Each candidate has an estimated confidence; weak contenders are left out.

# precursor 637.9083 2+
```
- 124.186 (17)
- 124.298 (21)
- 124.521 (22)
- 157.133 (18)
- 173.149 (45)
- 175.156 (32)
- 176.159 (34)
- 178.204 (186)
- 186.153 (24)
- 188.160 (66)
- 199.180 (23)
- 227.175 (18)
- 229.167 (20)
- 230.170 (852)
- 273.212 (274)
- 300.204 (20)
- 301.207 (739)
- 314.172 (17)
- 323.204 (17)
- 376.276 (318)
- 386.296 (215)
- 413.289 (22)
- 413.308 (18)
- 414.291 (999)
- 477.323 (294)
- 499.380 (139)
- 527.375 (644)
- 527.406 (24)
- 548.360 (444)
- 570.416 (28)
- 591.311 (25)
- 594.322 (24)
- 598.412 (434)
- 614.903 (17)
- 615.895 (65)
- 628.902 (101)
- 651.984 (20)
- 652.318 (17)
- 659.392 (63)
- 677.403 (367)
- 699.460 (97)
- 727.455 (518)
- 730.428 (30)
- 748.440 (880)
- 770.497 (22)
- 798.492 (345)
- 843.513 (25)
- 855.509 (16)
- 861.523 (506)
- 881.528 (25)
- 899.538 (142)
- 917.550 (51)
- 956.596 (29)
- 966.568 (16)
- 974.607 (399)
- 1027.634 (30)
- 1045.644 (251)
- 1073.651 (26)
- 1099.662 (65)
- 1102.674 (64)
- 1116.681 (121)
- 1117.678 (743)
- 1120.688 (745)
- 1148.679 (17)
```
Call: (tmt)-ALIAEATK(tmt)
Est. probability: 99%
Modifications: a TMT 6/10/11-plex tag on the N-terminus and a TMT 6/10/11-plex tag on K8
Elemental formula: C52[13C]8H105N11[15N]2O16
Monoisotopic mass: 1273.8011 Da
Intensity explained: 76%
Bonds covered: 7 of 7
Protein match: Fatty acid synthase (Fasn, P19096)
Residues: 1947-1954
Taxon: Mus musculus
Observed mass: 1273.802 Da
Stretches of unproven order: none
Assignments:
```
- 124.186 (17) [?]
- 124.298 (21) [?]
- 124.521 (22) [?]
- 157.133 (18) [?]
- 173.149 (45) [?]
- 175.156 (32) [?]
- 176.159 (34) [?]
- 178.204 (186) [?]
- 186.153 (24) [?]
- 188.160 (66) [?]
- 199.180 (23) [int LI-CO]
- 227.175 (18) [int LI]
- 229.167 (20) [?]
- 230.170 (852) [tag ion]
- 273.212 (274) [a1]
- 300.204 (20) [?]
- 301.207 (739) [b1]
- 314.172 (17) [int IAE]
- 323.204 (17) [?]
- 376.276 (318) [y1]
- 386.296 (215) [a2]
- 413.289 (22) [?]
- 413.308 (18) [?]
- 414.291 (999) [b2]
- 477.323 (294) [y2]
- 499.380 (139) [a3]
- 527.375 (644) [b3]
- 527.406 (24) [?]
- 548.360 (444) [y3]
- 570.416 (28) [a4]
- 591.311 (25) [?]
- 594.322 (24) [?]
- 598.412 (434) [b4]
- 614.903 (17) [?]
- 615.895 (65) [?]
- 628.902 (101) [prec-H2O²⁺]
- 651.984 (20) [?]
- 652.318 (17) [?]
- 659.392 (63) [y4-H2O]
- 677.403 (367) [y4]
- 699.460 (97) [a5]
- 727.455 (518) [b5]
- 730.428 (30) [y5-H2O]
- 748.440 (880) [y5]
- 770.497 (22) [a6]
- 798.492 (345) [b6]
- 843.513 (25) [y6-H2O]
- 855.509 (16) [?]
- 861.523 (506) [y6]
- 881.528 (25) [b7-H2O]
- 899.538 (142) [b7]
- 917.550 (51) [?]
- 956.596 (29) [y7-H2O]
- 966.568 (16) [?]
- 974.607 (399) [y7]
- 1027.634 (30) [?]
- 1045.644 (251) [?]
- 1073.651 (26) [?]
- 1099.662 (65) [?]
- 1102.674 (64) [?]
- 1116.681 (121) [?]
- 1117.678 (743) [?]
- 1120.688 (745) [?]
- 1148.679 (17) [?]
```

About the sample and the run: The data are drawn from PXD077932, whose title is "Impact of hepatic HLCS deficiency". The sample was prepared from Mus musculus. Recorded for this sample: run type: fraction series; material: liver; genotype: Hlcs floxed; time: 24 h fasted; tmt mix: eGFP-injected control and iCre-injected Hlcs liver knockout; fraction: 9. Enzyme: trypsin. The instrument in this experiment was Orbitrap Fusion Lumos; ions were fragmented by HCD.